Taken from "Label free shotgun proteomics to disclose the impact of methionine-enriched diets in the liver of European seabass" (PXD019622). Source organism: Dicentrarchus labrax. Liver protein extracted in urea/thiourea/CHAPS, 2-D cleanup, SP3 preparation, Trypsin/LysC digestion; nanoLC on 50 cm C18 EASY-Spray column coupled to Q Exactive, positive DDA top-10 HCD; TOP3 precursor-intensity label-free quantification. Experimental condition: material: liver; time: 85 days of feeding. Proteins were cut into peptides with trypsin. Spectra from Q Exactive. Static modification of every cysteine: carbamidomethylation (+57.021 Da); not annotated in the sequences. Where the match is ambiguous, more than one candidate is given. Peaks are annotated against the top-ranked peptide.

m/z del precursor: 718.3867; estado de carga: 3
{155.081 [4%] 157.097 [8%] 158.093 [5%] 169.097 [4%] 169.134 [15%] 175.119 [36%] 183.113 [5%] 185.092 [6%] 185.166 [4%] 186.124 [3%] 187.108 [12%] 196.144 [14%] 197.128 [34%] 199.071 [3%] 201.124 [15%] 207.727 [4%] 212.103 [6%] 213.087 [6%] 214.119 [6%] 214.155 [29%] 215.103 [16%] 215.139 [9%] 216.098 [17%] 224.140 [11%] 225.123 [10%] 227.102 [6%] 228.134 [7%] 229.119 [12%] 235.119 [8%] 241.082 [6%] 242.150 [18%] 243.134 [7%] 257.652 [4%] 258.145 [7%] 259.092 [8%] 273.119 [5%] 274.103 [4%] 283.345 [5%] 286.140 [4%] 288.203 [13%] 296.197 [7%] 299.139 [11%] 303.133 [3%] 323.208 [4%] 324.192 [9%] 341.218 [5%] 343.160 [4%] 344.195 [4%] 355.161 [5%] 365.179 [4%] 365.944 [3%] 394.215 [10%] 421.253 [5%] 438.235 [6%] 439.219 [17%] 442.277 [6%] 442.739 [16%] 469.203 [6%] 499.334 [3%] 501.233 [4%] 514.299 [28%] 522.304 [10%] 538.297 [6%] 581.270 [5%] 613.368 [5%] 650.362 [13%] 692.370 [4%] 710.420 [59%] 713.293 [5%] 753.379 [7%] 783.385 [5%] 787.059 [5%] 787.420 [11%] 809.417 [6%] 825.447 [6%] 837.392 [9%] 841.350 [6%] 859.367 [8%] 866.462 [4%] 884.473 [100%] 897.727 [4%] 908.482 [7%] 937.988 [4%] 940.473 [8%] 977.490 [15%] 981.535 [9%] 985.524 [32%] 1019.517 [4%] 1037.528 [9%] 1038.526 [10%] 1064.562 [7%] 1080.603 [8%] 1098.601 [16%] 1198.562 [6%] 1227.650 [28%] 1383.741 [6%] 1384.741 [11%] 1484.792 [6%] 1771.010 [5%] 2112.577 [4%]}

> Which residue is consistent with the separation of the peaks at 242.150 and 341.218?
For a gap of 99.068, the match is valine (V), with residue mass 99.068.

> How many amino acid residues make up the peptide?
Residues: 19.

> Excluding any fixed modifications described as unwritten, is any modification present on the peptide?
No reportable modification.

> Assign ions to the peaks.
157.10 is int GV | 158.09 is y1-NH3 | 175.12 is y1 | 186.12 is int VN-CO | 187.11 is int VD-CO | 197.13 is int LT-H2O | 201.12 is int VE-CO | 214.12 is int VN | 214.16 is a2 | 215.10 is int VD | 215.14 is int LT | 216.10 is int NT | 224.14 is b2-H2O | 225.12 is b2-NH3 | 229.12 is int VE | 235.12 is int PH | 242.15 is b2 | 243.13 is int EL | 258.15 is int TGV | 273.12 is int NTG | 286.14 is int GVE | 323.21 is b3-H2O | 324.19 is b3-NH3 | 341.22 is b3 | 394.22 is y6²⁺ | 421.25 is y3 | 438.24 is b4-H2O | 439.22 is b4-NH3 | 442.74 is y7²⁺ | 522.30 is y4 | 650.36 is y5 | 692.37 is y12²⁺ | 753.38 is b7-NH3 | 787.42 is y6 | 809.42 is b8-H2O | 866.46 is y7-H2O | 884.47 is y7 | 908.48 is b9-H2O | 940.47 is b17²⁺ | 985.52 is y8 | 1037.53 is b10-H2O | 1038.53 is b10-H2O iso1 | 1080.60 is y9-H2O | 1098.60 is y9 | 1227.65 is y10 | 1383.74 is y12 | 1484.79 is y13

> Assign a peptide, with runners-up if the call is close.
- QLVDVNTGVELTPHQTFVR, 0.99

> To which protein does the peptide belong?
Dolichyl-diphosphooligosaccharide--protein glycosyltransferase subunit 2 (rpn2, A0A8C4FDG4), residues 426 to 444.

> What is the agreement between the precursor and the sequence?
Since the calculated m/z is 718.3832, the error works out to +4.9 ppm.

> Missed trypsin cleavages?
There are none.

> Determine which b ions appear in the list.
b2, b3 and b17.